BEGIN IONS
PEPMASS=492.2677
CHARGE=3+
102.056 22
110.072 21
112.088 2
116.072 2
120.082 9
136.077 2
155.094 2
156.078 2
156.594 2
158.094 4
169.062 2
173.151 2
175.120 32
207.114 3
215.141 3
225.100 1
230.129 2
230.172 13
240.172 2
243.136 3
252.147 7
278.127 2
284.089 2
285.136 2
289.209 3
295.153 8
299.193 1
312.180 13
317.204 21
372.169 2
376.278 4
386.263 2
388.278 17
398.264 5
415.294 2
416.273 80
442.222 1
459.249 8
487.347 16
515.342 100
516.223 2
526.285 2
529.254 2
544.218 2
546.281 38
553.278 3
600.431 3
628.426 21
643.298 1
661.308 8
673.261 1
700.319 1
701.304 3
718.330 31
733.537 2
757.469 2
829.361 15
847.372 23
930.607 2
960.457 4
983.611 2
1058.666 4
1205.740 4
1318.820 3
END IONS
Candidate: [+229.1629]-SVVIEGDSFHR [high]
Modified residues: a TMT 6/10/11-plex tag on the N-terminus; Molecular formula: C62[13C]4H104N17[15N]O20; Calculated mass: 1473.7779 Da; Bonds covered: 10 of 10; Protein's organism: Cupriavidus necator
Fragment matches: Imm-E at 102.056, Imm-H at 110.072, Imm-R-NH3 at 112.088, Imm-F at 120.082, y2^2 at 156.594, y1-NH3 at 158.094, y1 at 175.120, int. IE-CO at 215.141, y3^2 at 230.129, cleaved tag at 230.172, int. IE at 243.136, int. FH at 285.136, a1 at 289.209, y2-NH3 at 295.153, y2 at 312.180, b1 at 317.204, int. SFH at 372.169, a2 at 388.278, b2-H2O at 398.264, b2 at 416.273, y3-NH3 at 442.222, y3 at 459.249, a3 at 487.347, b3 at 515.342, y4-NH3 at 529.254, y4 at 546.281, a4 at 600.431, b4 at 628.426, y5-H2O at 643.298, y5 at 661.308, y6-H2O at 700.319, y6-NH3 at 701.304, y6 at 718.330, b5 at 757.469, y7-H2O at 829.361, y7 at 847.372, y8 at 960.457

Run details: Source organism: Cupriavidus necator H16. Conditions of this sample: strain: H16; material: cells. Proteolysis: trypsin. Instrument: Q Exactive. These are deconvoluted peaks, so an ion of higher charge, the precursor included, can appear at its 1+ m/z.